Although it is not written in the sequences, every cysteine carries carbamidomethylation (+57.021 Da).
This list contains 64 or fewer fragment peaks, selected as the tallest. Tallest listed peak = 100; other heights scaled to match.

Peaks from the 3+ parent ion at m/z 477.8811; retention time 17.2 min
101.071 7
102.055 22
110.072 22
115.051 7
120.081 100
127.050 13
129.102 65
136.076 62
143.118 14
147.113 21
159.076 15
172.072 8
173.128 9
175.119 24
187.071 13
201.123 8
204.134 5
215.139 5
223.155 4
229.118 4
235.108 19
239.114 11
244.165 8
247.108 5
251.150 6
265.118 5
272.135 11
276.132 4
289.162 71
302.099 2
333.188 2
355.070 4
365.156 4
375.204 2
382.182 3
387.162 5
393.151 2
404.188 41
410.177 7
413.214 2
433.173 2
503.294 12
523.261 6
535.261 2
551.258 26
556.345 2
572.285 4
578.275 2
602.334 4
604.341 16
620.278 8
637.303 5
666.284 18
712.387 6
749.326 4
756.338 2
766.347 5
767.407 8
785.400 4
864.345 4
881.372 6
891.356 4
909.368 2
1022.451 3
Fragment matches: y1 at 175.119; y2 at 289.162; y3 at 404.188; y4 at 551.258; y4^2+ at 276.132; y5 at 666.284; y8 at 909.368; y9 at 1022.451; b2 at 172.072; b4 at 410.177; b5 at 523.261; b7 at 637.303; b8 at 766.347; b9 at 881.372; y2-17 at 272.135; y3-17 at 387.162; y8-18 at 891.356; b4-17 at 393.151; b7-17 at 620.278; b8-17 at 749.326; b9-17 at 864.345; a4 at 382.182; int GG at 115.051; int GE-28 at 159.076; int GE at 187.071; int HL-28 at 223.155; int TH at 239.114; int HL at 251.150; int GED at 302.099; imm. E at 102.055; imm. H at 110.072; imm. F at 120.081
Matches:
1. GNTHLGGEDFDNR (confidence 0.99)
Modified residues: none
Calculated monoisotopic mass: 1430.6175 Da
Matched intensity: 59%
Neutral mass: 1430.621 Da
Order not fixed by the main ion series: G1-N2, T3-H4

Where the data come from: The protein sample was treated with trypsin for digestion. Acquired on Q Exactive HF.